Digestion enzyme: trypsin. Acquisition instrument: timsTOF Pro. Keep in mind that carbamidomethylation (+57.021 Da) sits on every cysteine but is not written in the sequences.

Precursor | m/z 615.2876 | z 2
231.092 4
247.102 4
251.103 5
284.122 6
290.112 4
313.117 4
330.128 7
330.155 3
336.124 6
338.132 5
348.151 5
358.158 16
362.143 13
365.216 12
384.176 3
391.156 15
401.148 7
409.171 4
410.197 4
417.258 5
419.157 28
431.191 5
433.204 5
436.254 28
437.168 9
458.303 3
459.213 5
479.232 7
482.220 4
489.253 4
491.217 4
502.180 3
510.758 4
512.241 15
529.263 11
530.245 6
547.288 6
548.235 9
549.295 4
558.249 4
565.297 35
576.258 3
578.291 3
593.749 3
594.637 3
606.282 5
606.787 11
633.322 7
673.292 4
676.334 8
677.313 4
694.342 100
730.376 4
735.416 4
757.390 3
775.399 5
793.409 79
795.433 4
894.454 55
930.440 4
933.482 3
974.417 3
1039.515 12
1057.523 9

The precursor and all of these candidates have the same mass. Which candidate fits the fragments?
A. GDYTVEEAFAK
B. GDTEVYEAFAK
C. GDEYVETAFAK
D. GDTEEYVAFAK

Choice A, GDYTVEEAFAK.

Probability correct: 99%
Fragment matches:
694.342,y6
793.409,y7
894.454,y8
565.297,y5
419.157,b4-H2O
436.254,y4
358.158,int(VEE)
365.216,y3
1039.515,y9-H2O
529.263,y9++
437.168,b4
1057.523,y9
676.334,y6-H2O
330.128,int(EEA)
547.288,y5-H2O
336.124,b3
775.399,y7-H2O
606.282,prec-H2O++
677.313,y6-NH3
409.171,a4